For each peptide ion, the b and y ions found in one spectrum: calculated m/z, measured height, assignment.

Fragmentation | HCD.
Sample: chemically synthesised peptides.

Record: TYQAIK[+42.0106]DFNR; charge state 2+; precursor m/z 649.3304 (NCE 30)
175.119	70	y1
265.118	250	b2
289.162	60	y2
361.185	60	y5++
393.177	230	b3
417.727	90	y6++
436.230	210	y3
464.214	220	b4
517.275	70	y8++
551.257	380	y4
577.298	40	b5
721.363	669	y5
834.447	569	y6
905.484	999	y7
1033.542	599	y8

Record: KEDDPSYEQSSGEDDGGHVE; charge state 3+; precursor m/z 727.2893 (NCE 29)
148.060	320	y1
258.145	80	b2
307.132	60	y6++
373.172	140	b3
384.188	190	y3
441.209	200	y4
482.698	220	b8++
488.199	689	b4
498.231	480	y5
501.194	80	y10++
544.710	60	y11++
546.728	140	b9++
590.244	270	b10++
613.258	729	y6
672.284	679	b6
728.285	959	y7
835.347	999	b7
857.327	270	y8
914.349	859	y9
964.389	739	b8
1001.381	619	y10
1088.413	519	y11

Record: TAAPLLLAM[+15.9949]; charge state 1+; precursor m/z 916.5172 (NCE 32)
166.053	509	y1
173.092	210	b2
237.090	909	y2
244.129	310	b3
341.182	340	b4
350.174	460	y3
454.266	769	b5
463.258	400	y4
567.350	999	b6
576.343	30	y5
673.395	789	y6
680.434	400	b7
744.432	150	y7
751.471	90	b8

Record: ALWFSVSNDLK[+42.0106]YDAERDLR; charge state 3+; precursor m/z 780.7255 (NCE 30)
175.119	50	y1
185.128	100	b2
288.203	420	y2
371.208	190	b3
380.209	20	y6++
518.276	40	b4
559.331	20	y4
604.307	20	y9++
605.308	20	b5
660.849	150	y10++
718.362	40	y11++
759.411	80	y6
775.384	120	y12++
818.900	500	y13++
868.434	340	y14++
911.950	999	y15++
985.484	969	y16++
1020.479	10	b9
1078.524	320	y17++

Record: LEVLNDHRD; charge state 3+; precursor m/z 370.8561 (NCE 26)
214.106	40	y3++
243.134	210	b2
271.620	20	y4++
290.146	100	y2
328.641	260	y5++
342.202	40	b3
385.183	779	y6++
427.205	629	y3
434.717	589	y7++
499.239	300	y8++
542.232	250	y4
656.275	999	y5
769.359	629	y6
868.427	20	y7

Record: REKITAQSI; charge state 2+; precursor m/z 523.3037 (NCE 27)
132.102	150	y1
219.134	809	y2
286.151	60	b2
314.692	20	b5++
347.193	190	y3
350.211	60	b6++
414.246	919	b3
418.230	60	y4
457.756	909	b8++
519.277	110	y5
527.330	400	b4
628.378	290	b5
632.361	40	y6
699.415	659	b6
827.473	999	b7
914.505	150	b8

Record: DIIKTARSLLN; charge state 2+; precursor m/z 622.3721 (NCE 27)
133.061	220	y1
229.118	749	b2
246.145	160	y2
342.202	260	b3
359.229	10	y3
399.745	20	b7++
443.261	110	b8++
446.261	20	y4
451.775	519	y8++
470.297	50	b4
499.803	340	b9++
508.317	799	y9++
556.345	779	b10++
564.859	230	y10++
571.345	90	b5
602.362	90	y5
642.382	50	b6
673.399	290	y6
774.447	999	y7
798.483	70	b7
885.515	90	b8
902.542	639	y8
998.599	130	b9
1015.626	190	y9
1111.683	100	b10

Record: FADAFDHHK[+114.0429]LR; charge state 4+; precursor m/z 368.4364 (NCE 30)
175.119	330	y1
219.113	220	b2
288.203	340	y2
334.140	230	b3
334.204	310	y4++
356.190	30	y7+++
379.869	50	y8+++
402.733	919	y5++
405.177	30	b4
460.246	380	y6++
471.199	90	b8++
530.341	569	y3
533.781	549	y7++
569.299	679	y8++
626.813	599	y9++
667.400	999	y4
804.459	150	y5
919.486	140	y6
1066.554	20	y7

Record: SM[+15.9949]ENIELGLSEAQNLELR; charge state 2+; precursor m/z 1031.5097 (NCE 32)
175.119	360	y1
235.075	230	b2
288.203	170	y2
364.117	70	b3
417.246	50	y3
478.160	280	b4
591.244	270	b5
644.373	70	y5
720.287	70	b6
772.431	60	y6
843.468	260	y7
972.511	110	y8
1059.543	669	y9
1172.627	70	y10
1229.648	999	y11
1342.733	380	y12
1471.775	410	y13